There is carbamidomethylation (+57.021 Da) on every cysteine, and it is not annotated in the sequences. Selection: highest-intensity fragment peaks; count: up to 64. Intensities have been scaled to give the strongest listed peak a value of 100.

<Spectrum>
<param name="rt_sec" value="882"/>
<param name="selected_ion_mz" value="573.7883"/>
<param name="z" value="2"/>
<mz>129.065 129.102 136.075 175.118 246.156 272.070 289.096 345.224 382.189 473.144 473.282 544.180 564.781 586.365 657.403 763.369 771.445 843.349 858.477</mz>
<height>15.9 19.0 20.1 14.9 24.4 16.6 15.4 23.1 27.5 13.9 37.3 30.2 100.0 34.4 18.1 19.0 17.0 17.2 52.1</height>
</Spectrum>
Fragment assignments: y_1 +R 175.118 | y_2 +A 246.156 | y_3 +V 345.224 | y_4 +Q 473.282 | y_5 +L 586.365 | y_6 +A 657.403 | y_7 +N 771.445 | y_8 +S 858.477 | b_2 +QC 289.096 | b_2-NH3 272.070 | b_4-NH3 473.144 | b_5-NH3 544.180 | precursor-H2O²⁺ 564.781
Proposed sequence: QCSNALQVAR (99%)
Mods: only the fixed ones
Formula: C45H79N17O16S
Cleavages seen: 8 of 9

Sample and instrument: Recorded for this sample: material: biological traces on historical clothing; extract: SDS-PAGE single band, trypsin digest. The enzyme used for digestion was trypsin. Data acquired on Orbitrap Astral.